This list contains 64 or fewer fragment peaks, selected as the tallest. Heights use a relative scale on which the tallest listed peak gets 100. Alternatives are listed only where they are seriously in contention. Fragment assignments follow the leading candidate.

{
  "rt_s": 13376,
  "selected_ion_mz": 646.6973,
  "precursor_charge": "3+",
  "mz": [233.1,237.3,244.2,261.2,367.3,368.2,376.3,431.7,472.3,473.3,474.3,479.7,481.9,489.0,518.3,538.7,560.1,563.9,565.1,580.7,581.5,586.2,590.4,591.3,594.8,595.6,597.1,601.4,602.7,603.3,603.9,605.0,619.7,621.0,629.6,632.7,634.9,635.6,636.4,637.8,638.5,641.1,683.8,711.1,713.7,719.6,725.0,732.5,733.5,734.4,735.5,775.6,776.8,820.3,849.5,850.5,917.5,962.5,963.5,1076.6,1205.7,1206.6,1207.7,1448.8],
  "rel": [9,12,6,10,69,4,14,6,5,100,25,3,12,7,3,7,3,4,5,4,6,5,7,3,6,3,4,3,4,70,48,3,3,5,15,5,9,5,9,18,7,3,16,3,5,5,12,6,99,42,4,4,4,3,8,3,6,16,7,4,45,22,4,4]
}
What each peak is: y1 +K(+229.16) 376.3; y2 +P 473.3; y2++ 237.3; y3 +Y 636.4; y4 +P 733.5; y4++ 367.3; y8++ 602.7; y10 +LM 1448.8; y10++ 725.0; b5 849.5; b6 +L 962.5; b6++ 481.9; b7 +N 1076.6; b7++ 538.7; b8 +E 1205.7; y6-H2O++ 479.7; b2-H2O 472.3; y2 isotope 474.3; b5 isotope 850.5; b6 isotope 963.5; b8 isotope 1206.6
Best hit: (+229.16)-IFLMDLNEPYPK(+229.16) (99%)
Mass error: -1.9 ppm; Matched intensity: 55%; Cleavages seen: 9 of 11; Protein: Serum paraoxonase/lactonase 3 (Pon3, Q68FP2); Taxon: Rattus norvegicus

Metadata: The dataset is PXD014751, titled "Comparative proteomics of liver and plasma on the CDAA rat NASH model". The sample originates from Rattus norvegicus. Recorded for this sample: strain: Han Wistar (RjHan:WI); time: 12 weeks on diet; diet: CDAA and CSAA animals mixed in one TMT plex. Protein cleavage by trypsin. How were the spectra acquired? On Orbitrap Fusion Lumos, using CID. The fragment scans are low resolution (about ±0.5 m/z).